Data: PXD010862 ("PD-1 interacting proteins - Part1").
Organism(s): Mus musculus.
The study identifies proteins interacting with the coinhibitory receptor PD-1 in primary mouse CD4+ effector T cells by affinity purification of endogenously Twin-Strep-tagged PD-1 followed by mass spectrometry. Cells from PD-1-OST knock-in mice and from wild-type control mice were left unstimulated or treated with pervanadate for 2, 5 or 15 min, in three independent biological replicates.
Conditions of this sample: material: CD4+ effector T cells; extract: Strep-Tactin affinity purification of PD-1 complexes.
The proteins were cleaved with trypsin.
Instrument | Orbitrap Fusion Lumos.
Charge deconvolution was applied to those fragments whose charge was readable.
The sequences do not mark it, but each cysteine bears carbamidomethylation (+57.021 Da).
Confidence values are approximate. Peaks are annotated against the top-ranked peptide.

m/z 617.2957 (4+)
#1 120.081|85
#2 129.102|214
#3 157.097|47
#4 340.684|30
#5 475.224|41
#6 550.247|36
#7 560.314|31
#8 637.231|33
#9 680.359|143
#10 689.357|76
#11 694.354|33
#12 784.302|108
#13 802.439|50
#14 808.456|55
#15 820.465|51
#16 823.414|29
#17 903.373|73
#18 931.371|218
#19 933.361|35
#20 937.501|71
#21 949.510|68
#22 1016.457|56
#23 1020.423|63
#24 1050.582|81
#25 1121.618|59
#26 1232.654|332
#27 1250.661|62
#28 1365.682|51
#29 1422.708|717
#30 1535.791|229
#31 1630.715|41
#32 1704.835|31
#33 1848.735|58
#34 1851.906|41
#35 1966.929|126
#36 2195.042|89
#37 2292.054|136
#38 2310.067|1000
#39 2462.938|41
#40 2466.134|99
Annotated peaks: F immonium (120.081), a(2) (129.102), b(2) (157.097), y(6) 2+ (340.684), y(6) (680.359), b(7) (784.302), y(7) (808.456), b(8) (931.371), y(8) (937.501), y(9) (1050.582), y(10) (1121.618), y(11)-H2O (1232.654), y(11) (1250.661), y(12) (1365.682), y(13) (1422.708), y(14) (1535.791), y(17) (1966.929), y(19) (2195.042), y(20)-H2O (2292.054), y(20) (2310.067)
Top candidate: GVDDLDFFIGDEAIEKPTYATK with a sodium ion in place of a proton (+21.982 Da); the site is not settled
Certainty: highly likely, 90%
Source protein: Actin-related protein 3 (Actr3, Q99JY9); Protein's organism: Mus musculus; Neutral mass: 2465.154 Da